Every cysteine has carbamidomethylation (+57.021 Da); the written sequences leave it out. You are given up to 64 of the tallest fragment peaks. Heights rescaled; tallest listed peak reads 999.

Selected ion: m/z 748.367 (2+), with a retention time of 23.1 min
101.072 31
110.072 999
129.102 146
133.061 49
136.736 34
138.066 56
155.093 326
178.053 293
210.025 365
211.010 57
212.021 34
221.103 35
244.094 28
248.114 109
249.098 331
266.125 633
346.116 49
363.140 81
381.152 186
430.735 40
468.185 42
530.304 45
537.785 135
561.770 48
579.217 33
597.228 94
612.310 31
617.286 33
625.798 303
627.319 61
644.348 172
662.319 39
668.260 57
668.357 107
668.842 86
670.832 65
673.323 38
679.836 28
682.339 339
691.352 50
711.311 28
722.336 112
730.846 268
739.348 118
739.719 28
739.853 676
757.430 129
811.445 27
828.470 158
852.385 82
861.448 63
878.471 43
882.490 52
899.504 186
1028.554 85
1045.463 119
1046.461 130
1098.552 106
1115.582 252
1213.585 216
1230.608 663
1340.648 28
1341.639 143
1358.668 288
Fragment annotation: 101.072 immonium Q, 110.072 immonium H, 133.061 y1, 244.094 internal-QD, 248.114 b2-H2O, 249.098 b2-NH3, 266.125 b2, 363.140 b3-H2O, 381.152 b3, 468.185 b4, 530.304 y4, 561.770 b10 2+, 579.217 b5-H2O, 597.228 b5, 617.286 b11-NH3 2+, 625.798 b11 2+, 627.319 y5-NH3, 644.348 y5, 668.260 b6, 670.832 y12-H2O 2+, 679.836 y12 2+, 682.339 b12 2+, 739.853 parent-NH3 2+, 757.430 y6, 811.445 y7-NH3, 828.470 y7, 852.385 b8, 899.504 y8, 1028.554 y9, 1098.552 y10-NH3, 1115.582 y10, 1213.585 y11-NH3, 1230.608 y11, 1340.648 y12-H2O, 1341.639 y12-NH3, 1358.668 y12
Candidates: {"HQDSEAAINRQIN": "99%"}
Calculated monoisotopic mass: 1494.7175 Da
Explained intensity: 70%
Bond coverage: 12 of 12
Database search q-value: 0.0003
Precursor neutral mass: 1494.719 Da
Order taken from the database: none

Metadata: The sample comes from Homo sapiens. Sample details: material: prefrontal cortex, sarkosyl-insoluble filament extract; clinical group: FTLD-TDP type C; extract: sarkosyl-insoluble, chymotrypsin digest; fraction: 1. Protein cleavage by chymotrypsin. Instrument: Q Exactive Plus, HCD.